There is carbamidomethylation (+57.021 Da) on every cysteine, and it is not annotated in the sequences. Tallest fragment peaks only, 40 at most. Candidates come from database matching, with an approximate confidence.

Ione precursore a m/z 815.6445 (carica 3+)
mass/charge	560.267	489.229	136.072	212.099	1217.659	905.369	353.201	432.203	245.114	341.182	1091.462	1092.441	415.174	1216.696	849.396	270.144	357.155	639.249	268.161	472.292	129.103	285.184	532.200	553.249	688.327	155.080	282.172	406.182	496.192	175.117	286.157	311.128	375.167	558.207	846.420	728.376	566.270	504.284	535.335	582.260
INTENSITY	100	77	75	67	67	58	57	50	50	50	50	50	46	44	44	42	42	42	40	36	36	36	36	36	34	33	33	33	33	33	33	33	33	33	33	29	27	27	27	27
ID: YGYCGTTDEFCGEGCQAGPCR, 0.90
Chemical formula: C98H141N29O37S4
Theoretical neutral mass: 2443.8926 Da
Bonds covered: 6 of 20
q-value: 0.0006
Measured neutral mass: 2443.912 Da
Stretches of unproven order: Y1-E13, G14-C15, P19-C20
Peak identities: [(560.267, "y5"), (489.229, "y4"), (905.369, "y8"), (432.203, "y3"), (245.114, "y4^2"), (415.174, "y3-NH3"), (688.327, "y6"), (175.117, "y1")]

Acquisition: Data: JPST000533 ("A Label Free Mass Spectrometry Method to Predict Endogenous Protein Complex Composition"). Organism(s): Arabidopsis thaliana. Leaf soluble proteins enriched by differential centrifugation, RuBisCO depleted, native SEC or mixed-bed IEX fractionation; fractions acetone precipitated, urea denatured, trypsin digested; label-free LC-MS/MS on TripleTOF 5600 (profiling) or Q Exactive (mutant SEC, CoIP). The proteins were cleaved with trypsin.